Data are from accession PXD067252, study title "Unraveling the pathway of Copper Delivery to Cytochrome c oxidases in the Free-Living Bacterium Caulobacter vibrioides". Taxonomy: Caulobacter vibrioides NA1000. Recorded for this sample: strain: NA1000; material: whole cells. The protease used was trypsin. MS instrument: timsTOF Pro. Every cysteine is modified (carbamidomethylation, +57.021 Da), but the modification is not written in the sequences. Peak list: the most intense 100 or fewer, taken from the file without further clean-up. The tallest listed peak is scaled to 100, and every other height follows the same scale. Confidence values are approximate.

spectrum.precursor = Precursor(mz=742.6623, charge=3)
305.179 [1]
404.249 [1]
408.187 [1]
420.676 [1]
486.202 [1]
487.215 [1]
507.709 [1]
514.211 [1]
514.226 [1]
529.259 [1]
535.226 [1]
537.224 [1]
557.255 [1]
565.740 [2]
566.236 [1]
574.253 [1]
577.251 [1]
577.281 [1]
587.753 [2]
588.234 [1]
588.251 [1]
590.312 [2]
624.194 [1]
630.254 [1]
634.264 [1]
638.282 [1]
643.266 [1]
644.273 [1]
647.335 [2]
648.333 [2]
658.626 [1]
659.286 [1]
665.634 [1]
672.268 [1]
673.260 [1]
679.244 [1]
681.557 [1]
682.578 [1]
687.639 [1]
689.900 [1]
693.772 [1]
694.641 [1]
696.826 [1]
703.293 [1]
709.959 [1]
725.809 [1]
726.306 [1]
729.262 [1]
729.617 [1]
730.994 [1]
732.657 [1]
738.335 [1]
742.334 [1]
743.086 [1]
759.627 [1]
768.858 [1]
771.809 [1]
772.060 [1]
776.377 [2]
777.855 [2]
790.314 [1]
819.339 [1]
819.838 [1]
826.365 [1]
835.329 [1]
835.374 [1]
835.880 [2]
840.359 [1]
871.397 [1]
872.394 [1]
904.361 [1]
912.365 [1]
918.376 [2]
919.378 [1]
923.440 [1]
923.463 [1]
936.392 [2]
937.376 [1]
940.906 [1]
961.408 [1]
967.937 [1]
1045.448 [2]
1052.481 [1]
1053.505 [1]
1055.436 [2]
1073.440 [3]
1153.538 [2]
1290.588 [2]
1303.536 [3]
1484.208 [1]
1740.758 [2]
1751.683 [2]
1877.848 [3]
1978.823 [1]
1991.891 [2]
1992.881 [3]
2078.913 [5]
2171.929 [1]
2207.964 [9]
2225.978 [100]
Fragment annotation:
2225.98	p
2078.91	y20
1992.88	y19 M+1
1303.54	b12
1073.44	b10
1877.85	y17
1153.54	y11
1991.89	y19
1751.68	b16
1290.59	y12
590.31	y6
587.75	b11 2+
1045.45	a10
1740.76	y16
776.38	y8
1055.44	b10-H2O
936.39	b9
647.34	y7
918.38	b9-H2O
777.86	y14 2+
1978.82	b19
537.22	b10 2+
967.94	y18 2+
486.20	b5
919.38	b9-H2O M+1
557.26	b6
588.25	b11 2+ M+1
305.18	y3
923.44	y9
961.41	b18 2+
726.31	b13 2+ M+1
643.27	b12-H2O 2+
835.37	y15 2+
790.31	b14 2+
725.81	b13 2+
1052.48	y10
404.25	y4
672.27	b7
768.86	y14-H2O 2+
835.33	b8
826.37	y15-H2O 2+
577.28	y11 2+
Best hit: FSGGHADYTHTEFEGDAVGTK (99%)
Mods: none
Formula: C97H136N26O35
Matched intensity: 78%
Backbone bonds with an ion: 19 of 20
Protein match: TonB-dependent receptor (CCNA_00214, A0A0H3C421)
Protein positions: 326-346
Precursor neutral mass: 2224.965 Da
Order not shown by the fragments: T20-K21